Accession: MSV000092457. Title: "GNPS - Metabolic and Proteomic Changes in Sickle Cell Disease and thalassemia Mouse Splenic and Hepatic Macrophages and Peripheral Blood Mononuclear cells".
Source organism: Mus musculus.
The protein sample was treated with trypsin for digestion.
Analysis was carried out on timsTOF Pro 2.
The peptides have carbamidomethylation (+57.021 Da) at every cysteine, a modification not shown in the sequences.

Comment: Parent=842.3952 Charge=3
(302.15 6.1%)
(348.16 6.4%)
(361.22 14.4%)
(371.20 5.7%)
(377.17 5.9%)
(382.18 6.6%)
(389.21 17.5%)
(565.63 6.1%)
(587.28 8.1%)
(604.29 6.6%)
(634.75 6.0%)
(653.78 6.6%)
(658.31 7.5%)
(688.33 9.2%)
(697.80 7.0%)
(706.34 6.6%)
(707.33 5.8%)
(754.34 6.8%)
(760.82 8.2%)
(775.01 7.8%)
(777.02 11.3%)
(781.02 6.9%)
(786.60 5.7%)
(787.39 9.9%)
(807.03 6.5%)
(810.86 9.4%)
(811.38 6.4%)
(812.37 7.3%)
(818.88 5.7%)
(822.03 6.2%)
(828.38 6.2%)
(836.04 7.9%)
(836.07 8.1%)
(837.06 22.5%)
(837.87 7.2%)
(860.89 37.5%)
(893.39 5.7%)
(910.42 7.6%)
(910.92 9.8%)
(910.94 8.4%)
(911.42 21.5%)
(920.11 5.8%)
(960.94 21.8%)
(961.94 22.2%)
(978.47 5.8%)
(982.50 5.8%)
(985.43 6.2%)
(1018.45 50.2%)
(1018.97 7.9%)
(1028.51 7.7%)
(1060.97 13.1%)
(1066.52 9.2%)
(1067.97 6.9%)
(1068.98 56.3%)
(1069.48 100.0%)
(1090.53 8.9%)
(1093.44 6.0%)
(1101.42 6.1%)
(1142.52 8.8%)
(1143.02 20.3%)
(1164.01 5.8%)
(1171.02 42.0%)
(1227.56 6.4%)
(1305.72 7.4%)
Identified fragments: a4 = 361.22; b4-H2O = 371.20; b4 = 389.21; b6-H2O = 587.28; b7-H2O = 688.33; b7 = 706.34; y11^2 = 760.82; y19^3 = 781.02; b8-H2O = 787.39; y13^2 = 860.89; y14^2 = 910.42; y14^2 isotope = 910.92; y15^2 = 960.94; y16^2 = 1018.45; y17^2 = 1068.98; y17^2 isotope = 1069.48; y18^2 = 1142.52; y18^2 isotope = 1143.02; y19^2 = 1171.02; y20^2 = 1227.56
Putative peptide: ALGFTDTVTVQVRPQCECQCR, 90%
Modified residues: only the fixed ones
Explained intensity: 56%
Backbone bonds with an ion: 9 of 20
Protein: Integrin beta-2 (Itgb2, P11835)
Species: Mus musculus
Residues the ladder does not order: T9-V10, Q11-R21